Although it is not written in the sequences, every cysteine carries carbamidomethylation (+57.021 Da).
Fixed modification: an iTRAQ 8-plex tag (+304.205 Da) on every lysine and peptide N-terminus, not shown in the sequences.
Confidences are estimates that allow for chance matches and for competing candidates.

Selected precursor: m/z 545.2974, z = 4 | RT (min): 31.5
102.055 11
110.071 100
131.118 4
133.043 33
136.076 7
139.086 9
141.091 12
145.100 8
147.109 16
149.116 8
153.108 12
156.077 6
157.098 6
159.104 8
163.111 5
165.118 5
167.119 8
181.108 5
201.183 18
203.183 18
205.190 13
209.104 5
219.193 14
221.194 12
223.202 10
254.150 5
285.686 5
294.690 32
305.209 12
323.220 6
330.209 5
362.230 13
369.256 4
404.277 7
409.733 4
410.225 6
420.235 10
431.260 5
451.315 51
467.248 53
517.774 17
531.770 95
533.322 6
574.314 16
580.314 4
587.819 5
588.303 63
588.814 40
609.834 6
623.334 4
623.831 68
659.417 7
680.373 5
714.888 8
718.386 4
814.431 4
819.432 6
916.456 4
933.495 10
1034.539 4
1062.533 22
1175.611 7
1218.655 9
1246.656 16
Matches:
* VREEDELAICAHK (prob. 0.99)
Modifications: only the fixed ones
Calculated mass: 2177.1724 Da
Backbone bonds with an ion: 10 of 12
Marked peaks:
y(1) +K	451.315
y(2)++ +H	294.690
y(3) +A	659.417
y(3)++	330.209
y(4) +C	819.432
y(4)++	410.225
b(1) +V	404.277
b(4)++ +REE	409.733
b(5) +D	933.495
b(5)++	467.248
b(6) +E	1062.533
b(6)++	531.770
b(7) +L	1175.611
b(7)++	588.303
b(8) +A	1246.656
b(8)++	623.831
b(9)++ +I	680.373
b(5)-NH3	916.456
a(6)	1034.539
a(8)	1218.655
internal-AH-CO	181.108
internal-AH	209.104
imm E	102.055
imm H	110.071
imm C(cam)	133.043
intact tag	305.209

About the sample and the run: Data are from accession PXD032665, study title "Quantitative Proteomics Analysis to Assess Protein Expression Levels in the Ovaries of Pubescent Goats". Sample species: Capra hircus. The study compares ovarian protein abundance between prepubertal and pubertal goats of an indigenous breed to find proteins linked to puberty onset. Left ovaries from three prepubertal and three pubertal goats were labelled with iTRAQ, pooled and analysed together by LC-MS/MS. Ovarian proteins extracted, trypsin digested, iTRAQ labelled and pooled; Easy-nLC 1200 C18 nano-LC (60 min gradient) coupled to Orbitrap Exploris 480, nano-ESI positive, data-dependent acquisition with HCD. Sample conditions: strain: Anhui white goat; material: ovary; itraq mix: prepubertal and pubertal ovaries. Digest: trypsin.